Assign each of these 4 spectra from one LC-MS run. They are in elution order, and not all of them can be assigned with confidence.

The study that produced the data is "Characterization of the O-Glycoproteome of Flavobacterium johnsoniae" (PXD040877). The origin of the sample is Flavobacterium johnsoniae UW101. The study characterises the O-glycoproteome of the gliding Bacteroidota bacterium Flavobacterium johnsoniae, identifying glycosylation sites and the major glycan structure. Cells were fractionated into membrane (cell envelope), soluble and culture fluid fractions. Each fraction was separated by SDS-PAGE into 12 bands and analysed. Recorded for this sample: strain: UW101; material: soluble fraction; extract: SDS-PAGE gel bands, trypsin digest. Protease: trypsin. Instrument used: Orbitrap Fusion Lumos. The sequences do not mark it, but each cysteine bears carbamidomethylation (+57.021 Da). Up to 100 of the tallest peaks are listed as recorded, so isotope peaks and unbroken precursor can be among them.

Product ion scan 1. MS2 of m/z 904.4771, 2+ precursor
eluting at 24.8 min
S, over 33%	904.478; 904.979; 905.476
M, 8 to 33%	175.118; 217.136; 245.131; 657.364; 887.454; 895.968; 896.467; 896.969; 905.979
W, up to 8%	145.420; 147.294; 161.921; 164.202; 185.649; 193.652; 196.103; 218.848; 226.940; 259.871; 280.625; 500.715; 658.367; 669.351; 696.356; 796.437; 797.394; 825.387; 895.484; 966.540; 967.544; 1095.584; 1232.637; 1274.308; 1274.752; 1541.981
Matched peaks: 175.118 y1 +R, 657.364 y6, 245.131 b2 +IM, 825.387 b7, 796.437 y7-NH3, 966.540 y9-NH3, 1095.584 y10-NH3, 1232.637 y11-NH3, 217.136 a2, 797.394 a7, 895.968 parent-NH3^2, 904.478 parent^2, 658.367 y6 M+1, 896.467 parent-NH3^2 M+1, 896.969 parent-NH3^2 M+2, 904.979 parent^2 M+1, 905.476 parent^2 M+2, 905.979 parent^2 M+3, 967.544 y9-NH3 M+1
Peptide: IMINSHEAVRPTGLNR 90%

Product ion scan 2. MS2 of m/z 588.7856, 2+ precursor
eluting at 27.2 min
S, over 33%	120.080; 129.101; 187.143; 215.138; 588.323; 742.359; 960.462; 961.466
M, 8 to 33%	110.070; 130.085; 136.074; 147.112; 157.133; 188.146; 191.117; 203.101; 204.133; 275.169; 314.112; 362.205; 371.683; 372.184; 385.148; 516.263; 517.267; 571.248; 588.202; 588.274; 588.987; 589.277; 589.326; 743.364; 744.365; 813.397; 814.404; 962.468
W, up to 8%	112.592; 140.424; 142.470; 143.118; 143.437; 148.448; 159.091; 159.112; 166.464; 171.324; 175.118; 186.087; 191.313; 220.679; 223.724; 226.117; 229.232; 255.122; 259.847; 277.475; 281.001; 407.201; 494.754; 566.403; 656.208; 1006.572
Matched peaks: none
Peptide: no confident match

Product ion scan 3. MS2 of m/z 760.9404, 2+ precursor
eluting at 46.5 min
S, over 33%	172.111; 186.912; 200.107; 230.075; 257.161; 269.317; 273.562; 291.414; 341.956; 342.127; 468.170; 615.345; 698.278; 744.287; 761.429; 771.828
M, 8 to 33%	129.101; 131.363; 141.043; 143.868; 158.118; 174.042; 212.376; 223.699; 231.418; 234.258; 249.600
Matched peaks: none
Peptide: unidentified

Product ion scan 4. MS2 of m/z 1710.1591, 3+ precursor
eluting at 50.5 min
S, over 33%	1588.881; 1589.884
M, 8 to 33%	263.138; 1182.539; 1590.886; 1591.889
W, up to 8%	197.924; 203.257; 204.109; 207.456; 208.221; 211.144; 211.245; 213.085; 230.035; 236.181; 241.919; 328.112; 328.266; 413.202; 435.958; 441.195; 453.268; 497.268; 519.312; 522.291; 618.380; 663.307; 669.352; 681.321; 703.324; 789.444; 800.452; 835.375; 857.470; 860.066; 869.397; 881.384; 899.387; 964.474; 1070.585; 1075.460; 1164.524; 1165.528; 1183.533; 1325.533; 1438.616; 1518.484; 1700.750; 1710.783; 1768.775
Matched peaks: none
Peptide: none found